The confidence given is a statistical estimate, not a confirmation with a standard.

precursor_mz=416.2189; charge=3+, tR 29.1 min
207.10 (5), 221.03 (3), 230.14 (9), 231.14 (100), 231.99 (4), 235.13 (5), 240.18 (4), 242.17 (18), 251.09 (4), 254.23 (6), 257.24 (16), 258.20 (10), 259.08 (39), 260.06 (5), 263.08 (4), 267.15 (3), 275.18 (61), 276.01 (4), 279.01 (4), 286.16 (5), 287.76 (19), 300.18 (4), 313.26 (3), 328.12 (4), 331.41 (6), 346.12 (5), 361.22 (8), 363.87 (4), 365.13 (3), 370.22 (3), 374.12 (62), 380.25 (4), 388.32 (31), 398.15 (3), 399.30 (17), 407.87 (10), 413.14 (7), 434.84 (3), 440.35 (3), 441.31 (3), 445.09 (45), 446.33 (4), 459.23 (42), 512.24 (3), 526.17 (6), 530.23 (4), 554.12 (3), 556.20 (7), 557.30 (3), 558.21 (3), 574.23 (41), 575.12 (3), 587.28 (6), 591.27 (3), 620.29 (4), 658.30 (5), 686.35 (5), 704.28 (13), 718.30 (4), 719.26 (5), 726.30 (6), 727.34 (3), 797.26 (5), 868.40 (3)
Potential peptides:
1. SGYAAASILHEK: highly likely, 90%
Mods: none; Calculated monoisotopic mass: 1245.6354 Da; Precursor mass error: -0.4 ppm; Bonds covered: 5 of 11; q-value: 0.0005; Protein's organism: Bacillus subtilis; Residues whose order the peaks leave open: S1-A4, S7-I8, H10-K12
Fragment ions:
207.10 5 ?
221.03 3 ?
230.14 9 ?
231.14 100 ?
231.99 4 ?
235.13 5 ?
240.18 4 ?
242.17 18 ?
251.09 4 ?
254.23 6 ?
257.24 16 ?
258.20 10 ?
259.08 39 y2-NH3
260.06 5 ?
263.08 4 ?
267.15 3 ?
275.18 61 ?
276.01 4 ?
279.01 4 ?
286.16 5 ?
287.76 19 ?
300.18 4 ?
313.26 3 ?
328.12 4 ?
331.41 6 ?
346.12 5 ?
361.22 8 ?
363.87 4 ?
365.13 3 ?
370.22 3 ?
374.12 62 ?
380.25 4 ?
388.32 31 ?
398.15 3 ?
399.30 17 y7++
407.87 10 ?
413.14 7 y3
434.84 3 ?
440.35 3 ?
441.31 3 ?
445.09 45 ?
446.33 4 ?
459.23 42 ?
512.24 3 ?
526.17 6 y4
530.23 4 ?
554.12 3 ?
556.20 7 ?
557.30 3 ?
558.21 3 ?
574.23 41 ?
575.12 3 ?
587.28 6 ?
591.27 3 ?
620.29 4 ?
658.30 5 ?
686.35 5 ?
704.28 13 ?
718.30 4 ?
719.26 5 ?
726.30 6 y6
727.34 3 y6 isotope
797.26 5 y7
868.40 3 y8

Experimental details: The analysed material came from Bacillus subtilis subsp. subtilis NCIB 3610 = ATCC 6051 = DSM 10. The protein sample was treated with trypsin for digestion. The method of fragmentation was HCD. Fragment masses are of low resolution, good to about 0.5 m/z.